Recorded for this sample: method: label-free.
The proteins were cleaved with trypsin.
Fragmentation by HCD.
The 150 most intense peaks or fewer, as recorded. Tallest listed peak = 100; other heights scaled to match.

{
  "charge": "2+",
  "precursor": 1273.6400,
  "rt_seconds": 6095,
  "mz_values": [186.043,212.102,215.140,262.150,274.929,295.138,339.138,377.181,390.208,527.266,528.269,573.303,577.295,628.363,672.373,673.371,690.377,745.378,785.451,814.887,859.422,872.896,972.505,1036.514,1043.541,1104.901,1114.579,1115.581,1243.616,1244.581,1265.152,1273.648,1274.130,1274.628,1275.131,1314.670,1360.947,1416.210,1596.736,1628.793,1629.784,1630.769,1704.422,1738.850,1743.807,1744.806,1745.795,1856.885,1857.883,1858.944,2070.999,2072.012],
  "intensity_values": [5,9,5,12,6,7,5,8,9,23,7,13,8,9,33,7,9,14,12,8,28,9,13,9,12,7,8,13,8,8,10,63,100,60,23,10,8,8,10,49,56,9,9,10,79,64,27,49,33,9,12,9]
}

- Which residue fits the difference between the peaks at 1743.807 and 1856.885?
  Peak-to-peak difference 113.078; matches leucine or isoleucine (L/I), residue mass 113.084.

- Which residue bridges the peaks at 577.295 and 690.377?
  Between the peaks lies a gap of 113.082, matching leucine or isoleucine (L/I), for which the residue mass is 113.084.

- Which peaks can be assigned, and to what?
  262.150: y2 +SR, 390.208: y3 +Q, 527.266: y4 +H, 745.378: y6 +AF, 859.422: y7 +N, 972.505: y8 +I, 1043.541: y9 +A, 1114.579: y10 +A, 1243.616: y11 +E, 1314.670: y12 +A, 1628.793: y15 +GEQ, 814.887: y15 2+, 1743.807: y16 +N[Deamidated], 1856.885: y17 +L, 2070.999: y19 +TL, 377.181: b4, 577.295: b6 +VT, 690.377: b7 +L, 212.102: b3-H2O, 672.373: b7-H2O, 785.451: b8-H2O, 215.140: internal-TL, 528.269: y4 isotope, 673.371: b7-H2O isotope, 1629.784: y15 isotope, 1744.806: y16 isotope, 1745.795: y16 2nd isotope, 1857.883: y17 isotope, 2072.012: y19 isotope

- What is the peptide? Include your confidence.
  GTAFVTLLN[Deamidated]GEQAEAAINAFHQSR
Assignment confidence: 0.98
Lower-ranked matches: none